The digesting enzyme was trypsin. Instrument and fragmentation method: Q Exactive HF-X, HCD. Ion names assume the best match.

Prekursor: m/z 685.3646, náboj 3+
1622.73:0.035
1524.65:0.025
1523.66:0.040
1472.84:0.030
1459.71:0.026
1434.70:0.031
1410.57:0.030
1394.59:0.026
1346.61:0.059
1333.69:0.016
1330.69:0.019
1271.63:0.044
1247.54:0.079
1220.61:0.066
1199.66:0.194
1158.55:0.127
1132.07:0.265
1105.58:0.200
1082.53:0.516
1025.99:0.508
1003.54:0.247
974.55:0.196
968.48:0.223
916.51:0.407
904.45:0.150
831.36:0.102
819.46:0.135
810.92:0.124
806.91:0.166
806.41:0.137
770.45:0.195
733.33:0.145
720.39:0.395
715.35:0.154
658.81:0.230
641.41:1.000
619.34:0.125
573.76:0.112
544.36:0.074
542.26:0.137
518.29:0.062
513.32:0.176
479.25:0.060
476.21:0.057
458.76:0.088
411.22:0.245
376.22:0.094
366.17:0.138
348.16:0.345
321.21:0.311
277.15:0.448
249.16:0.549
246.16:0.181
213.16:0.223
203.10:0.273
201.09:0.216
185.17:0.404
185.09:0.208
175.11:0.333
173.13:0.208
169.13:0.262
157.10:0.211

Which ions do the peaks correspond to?
b2 at 201.09; b4 at 411.22; y8^2 at 458.76; y4 at 518.29; y5 at 619.34; y6 at 720.39; y7 at 819.46; y8 at 916.51; y9 at 1003.54; y11 at 1199.66

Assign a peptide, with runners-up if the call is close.
EALPALEMPVSPVTTTEIR (0.99)

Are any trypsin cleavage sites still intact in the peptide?
Zero.

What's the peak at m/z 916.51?
The annotation at m/z 916.51 is y8, which stands for the last 8 residues (PVTTTEIR), charge 1+.

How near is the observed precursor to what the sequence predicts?
Error in ppm: -2.2 (calculated m/z 685.3661).

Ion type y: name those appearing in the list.
y4, y5, y6, y7, y8, y9 and y11.